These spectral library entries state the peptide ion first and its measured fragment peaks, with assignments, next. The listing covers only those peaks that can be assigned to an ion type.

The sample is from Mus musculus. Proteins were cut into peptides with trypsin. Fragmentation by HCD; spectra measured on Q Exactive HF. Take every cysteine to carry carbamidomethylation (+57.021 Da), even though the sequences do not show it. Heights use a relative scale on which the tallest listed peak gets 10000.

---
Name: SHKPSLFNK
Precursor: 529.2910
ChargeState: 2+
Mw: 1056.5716
mzs: [120.08, 129.10, 130.09, 147.11, 197.10, 207.09, 225.10, 244.13, 261.16, 353.19, 408.22, 417.25, 705.39, 833.49]
intensities: [980, 10000, 978, 1614, 1669, 784, 8810, 1100, 1308, 338, 363, 732, 3142, 1467]
annotation: ["Imm-F", "y1-H2O+", "y1-NH3+", "y1+", "a2+", "b2-H2O+", "b2+", "y2-NH3+", "y2+", "b3+", "y3+", "y7++", "y6+", "y7+"]
How sure: 99%

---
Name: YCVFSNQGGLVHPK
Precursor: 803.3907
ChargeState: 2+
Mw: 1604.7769
mzs: [120.08, 129.10, 130.09, 136.08, 147.11, 226.15, 235.12, 244.16, 296.10, 324.10, 381.22, 423.17, 707.41, 949.52, 1036.55, 1183.61, 1282.68]
intensities: [2507, 3694, 1142, 9639, 1537, 687, 1504, 6958, 1162, 10000, 3782, 1503, 1453, 1213, 3853, 4031, 1467]
annotation: ["Imm-F", "y1-H2O+", "y1-NH3+", "Imm-Y", "y1+", "y2-H2O+", "HP internal", "y2+", "a2+", "b2+", "y3+", "b3+", "y7+", "y9+", "y10+", "y11+", "y12+"]
How sure: 99%